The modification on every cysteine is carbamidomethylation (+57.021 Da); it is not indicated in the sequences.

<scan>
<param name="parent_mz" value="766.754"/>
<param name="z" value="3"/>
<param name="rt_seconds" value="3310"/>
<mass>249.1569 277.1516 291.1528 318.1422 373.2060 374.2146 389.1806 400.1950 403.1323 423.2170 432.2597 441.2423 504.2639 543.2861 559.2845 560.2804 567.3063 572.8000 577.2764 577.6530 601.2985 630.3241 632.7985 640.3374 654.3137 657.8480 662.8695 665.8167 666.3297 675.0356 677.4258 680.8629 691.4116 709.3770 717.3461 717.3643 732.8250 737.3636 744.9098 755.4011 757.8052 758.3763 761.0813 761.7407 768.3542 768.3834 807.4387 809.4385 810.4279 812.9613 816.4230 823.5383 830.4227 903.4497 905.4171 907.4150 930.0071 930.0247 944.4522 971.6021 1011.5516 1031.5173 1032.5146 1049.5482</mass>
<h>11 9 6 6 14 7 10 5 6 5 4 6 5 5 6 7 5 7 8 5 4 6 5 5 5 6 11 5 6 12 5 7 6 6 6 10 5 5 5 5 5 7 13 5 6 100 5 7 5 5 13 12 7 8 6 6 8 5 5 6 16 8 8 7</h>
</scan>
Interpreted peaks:
a2 249.1569
b2 277.1516
b4 577.2764
y12 2+ 755.4011
parent-NH3 3+ 761.0813
y7 823.5383
y15 2+ 930.0247
y16 2+ 1011.5516
Candidates:
- YIYHVLWHSEFPKPQILK - highly likely
Mods: none | Chemical formula: C114H164N26O25 | Calculated monoisotopic mass: 2297.2361 Da | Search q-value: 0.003 | Protein's organism: Homo sapiens

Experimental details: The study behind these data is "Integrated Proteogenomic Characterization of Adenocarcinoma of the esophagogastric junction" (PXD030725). The sample under study is from Homo sapiens. Recorded for this sample: material: esophagogastric junction tissue. Protease: trypsin. What were the spectra measured on? autoflex.